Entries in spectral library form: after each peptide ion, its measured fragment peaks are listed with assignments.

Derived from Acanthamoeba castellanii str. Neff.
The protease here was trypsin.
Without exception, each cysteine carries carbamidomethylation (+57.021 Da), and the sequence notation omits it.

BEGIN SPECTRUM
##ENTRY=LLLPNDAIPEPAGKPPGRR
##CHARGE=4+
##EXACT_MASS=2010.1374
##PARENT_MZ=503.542
#mass	Rel. Int.	label
1848.877	65
1685.810	147
1663.750	62
1574.838	100	y15
1500.690	57
1345.774	32	y13
1274.733	39	y12
1161.650	1000	y11
1064.596	50	y10
1005.555	393
935.562	981	y9
918.533	54	y9-NH3
892.470	30
873.014	53
834.395	35
818.395	27
799.891	37
793.420	45
779.454	89
777.423	57
767.462	26	y7
745.390	214
737.423	91	b7
719.399	31	b7-H2O
709.425	38	a7
691.384	34
664.334	63
646.316	104
629.376	44
624.338	71
596.342	30
593.293	40
563.370	166
558.338	71
551.361	28	b5
533.232	34
523.273	31
511.252	68	internal-PNDAI
472.289	28
419.755	42	y8++
416.301	51
398.167	101	internal-PNDA
354.214	38	internal-PAGK
327.130	80	internal-PND
303.215	32
303.178	44
261.160	73
233.165	105
229.119	66
227.175	90	b2
227.103	95	internal-PE
210.026	161
201.123	119
199.181	80	a2
199.108	80	internal-PE-CO
186.124	53	internal-GK
175.119	113	y1
147.113	40
136.076	201
133.086	36
129.103	190
120.081	225
110.072	34
102.056	39	Imm-E
END SPECTRUM
Confidence: 99%

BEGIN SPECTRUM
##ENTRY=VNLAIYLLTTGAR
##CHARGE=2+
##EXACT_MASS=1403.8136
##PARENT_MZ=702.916
#mass	Rel. Int.	label
1776.828	102
1342.796	38
1333.600	174
1218.592	58
1192.714	50
1191.698	44
1176.314	37
1147.536	204
1078.627	406	y10
1065.573	39
1007.589	473	y9
984.480	167
973.423	35
928.818	34
894.504	1000	y8
894.344	35
871.400	207
825.427	28
766.374	93
743.345	273
731.444	228	y7
716.844	112
667.314	45
618.352	206	y6
609.798	85
606.285	102
505.273	154	y5
477.271	91
447.225	32
398.240	159	b4
381.215	32	b4-NH3
358.163	40
353.219	100
350.134	40
344.146	114
330.203	220
327.202	252	b3
312.195	30
303.177	31	y3
299.172	74	internal-NLA
245.077	146
233.166	33
229.119	93
228.135	44	internal-NL
227.176	81	internal-LL
219.114	247
214.119	471	b2
211.145	124
210.026	519
201.124	75
191.118	369
185.129	39	internal-LA
183.150	40
178.054	107
175.119	106	y1
147.113	28
136.076	133	Imm-Y
134.994	34
129.103	85
123.989	29
120.081	404
110.072	70
102.056	36
101.072	28
END SPECTRUM
Confidence: 99%

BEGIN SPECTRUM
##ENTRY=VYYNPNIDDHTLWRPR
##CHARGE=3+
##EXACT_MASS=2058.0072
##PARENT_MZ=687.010
#mass	Rel. Int.	label
1959.944	224	y15
1807.839	45
1796.885	861	y14
1779.864	141	y14-NH3
1644.786	66
1633.822	330	y13
1616.806	123	y13-NH3
1599.756	14
1557.754	14
1519.779	1000	y12
1502.758	115	y12-NH3
1501.755	102	y12-H2O
1484.719	26
1422.723	67	y11
1405.695	42	y11-NH3
1308.681	54	y10
1195.601	40	y9
1080.573	147	y8
1062.553	14	y8-H2O
1049.495	21
1034.494	23
965.543	322	y7
963.500	52
947.462	12
945.475	41
929.455	50
904.925	12
891.429	20
889.945	26	y14-H2O++
862.431	13
808.403	16	y13-H2O++
777.422	17
717.353	15
677.789	15
649.373	16
574.307	20
555.241	46	internal-PNIDD
518.256	18
440.216	13	internal-PNID
426.203	16	b3
299.139	31
278.114	30	internal-YN
272.172	28	y2
263.139	154	b2
250.119	14	internal-YN-CO
241.998	19
235.144	291	a2
233.092	23
212.103	24	internal-NP
212.022	12
210.025	150
201.124	12
198.992	31
185.165	13
178.053	42
175.120	28	y1
170.060	28
159.092	30	Imm-W
147.113	23
136.076	369	Imm-Y
129.103	32
120.081	20
110.072	25	Imm-H
101.072	17
END SPECTRUM
Confidence: 99%

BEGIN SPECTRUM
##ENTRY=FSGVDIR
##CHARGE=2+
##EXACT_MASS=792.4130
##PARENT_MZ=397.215
#mass	Rel. Int.	label
793.431	40
656.338	38
646.353	689	y6
629.336	15
628.343	38	y6-H2O
594.325	11
559.321	503	y5
542.292	13	y5-NH3
502.300	27	y4
403.231	73	y3
386.204	19	y3-NH3
363.204	10
359.157	21	internal-SGVD
317.177	26
315.177	14
288.203	661	y2
274.119	41	b3-H2O
272.123	15	internal-GVD
271.177	22	y2-NH3
235.108	76	b2
217.098	17	b2-H2O
210.026	12
207.113	274	a2
205.102	18
201.124	12
189.103	16
175.119	87	y1
173.129	21
162.092	103
147.113	14
136.076	14
129.103	46
120.081	1000	Imm-F
110.072	14
END SPECTRUM
Confidence: 99%

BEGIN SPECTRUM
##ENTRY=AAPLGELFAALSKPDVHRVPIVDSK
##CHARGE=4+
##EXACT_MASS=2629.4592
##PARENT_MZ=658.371
#mass	Rel. Int.	label
2488.380	1000	y23
2391.341	345	y22
2278.242	735	y21
2255.262	240
2092.198	154	y19
2092.169	46
2045.130	189
1979.106	263	y18
1978.100	88
1859.041	47
1832.044	321	y17
1761.007	264	y16
1745.954	33
1689.966	216	y15
1576.882	309	y14
1489.842	79	y13
1361.758	335	y12
1361.735	51
1316.644	51
1149.679	119	y10
1128.622	107
1101.646	134
1080.118	43
1057.545	84
954.575	108
854.516	31
853.533	54
846.500	39
799.951	38
799.437	59	b8
797.427	29
740.443	823
728.395	29
684.343	51
672.377	32	y12-H2O++
585.277	36
558.330	40
510.293	43	internal-PLGEL
463.256	61
445.244	89
429.272	72
397.208	60	internal-PLGE
370.724	28
355.144	30
349.173	30	y3
344.197	59
332.162	36
316.188	28
300.155	66	internal-LGE
240.136	29	b3
234.145	256	y2
216.134	66	y2-H2O
212.021	61
211.145	118	internal-PL
210.026	421
197.129	39	internal-VP
187.145	47
183.150	271	internal-PL-CO
178.053	48
147.113	33	y1
143.082	74	b2
129.103	134	y1-H2O
120.081	103	Imm-F
115.087	119	a2
END SPECTRUM
Confidence: 99%